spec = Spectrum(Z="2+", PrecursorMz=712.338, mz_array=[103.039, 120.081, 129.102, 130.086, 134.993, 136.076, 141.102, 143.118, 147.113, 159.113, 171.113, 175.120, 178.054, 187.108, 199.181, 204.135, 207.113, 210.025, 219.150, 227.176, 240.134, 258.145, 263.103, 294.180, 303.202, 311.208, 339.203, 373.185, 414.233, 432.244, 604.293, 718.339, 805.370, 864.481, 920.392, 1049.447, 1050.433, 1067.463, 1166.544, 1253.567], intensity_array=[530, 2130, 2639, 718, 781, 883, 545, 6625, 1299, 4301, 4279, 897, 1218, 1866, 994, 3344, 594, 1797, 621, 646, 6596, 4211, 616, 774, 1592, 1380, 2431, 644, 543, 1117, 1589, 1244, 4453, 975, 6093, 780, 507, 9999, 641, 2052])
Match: GISVFDSNGDEVGK (99%)
Modified residues: none
Elemental formula: C60H94N16O24
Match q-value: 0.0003
Peak assignments: 120.081 = immonium F, 129.102 = y1-H2O, 130.086 = y1-NH3, 143.118 = a2, 147.113 = y1, 171.113 = b2, 187.108 = y2-NH3, 204.135 = y2, 240.134 = b3-H2O, 258.145 = b3, 263.103 = int(FD), 303.202 = y3, 339.203 = b4-H2O, 414.233 = y4-H2O, 432.244 = y4, 604.293 = y6, 718.339 = y7, 805.370 = y8, 920.392 = y9, 1049.447 = y10-H2O, 1050.433 = y10-NH3, 1067.463 = y10, 1166.544 = y11, 1253.567 = y12

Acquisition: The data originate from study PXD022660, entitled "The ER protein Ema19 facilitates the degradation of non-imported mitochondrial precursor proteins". Species listed for the study: Chlamydomonas reinhardtii and Saccharomyces cerevisiae. Sample details: material: cell lysate; medium: full medium with 2% glucose; extract: GFP-Trap co-immunoprecipitation, on-bead tryptic digest. Protease used: trypsin. The data come from Q Exactive HF. Where isotope peaks gave a fragment's charge, it was converted to its singly charged m/z.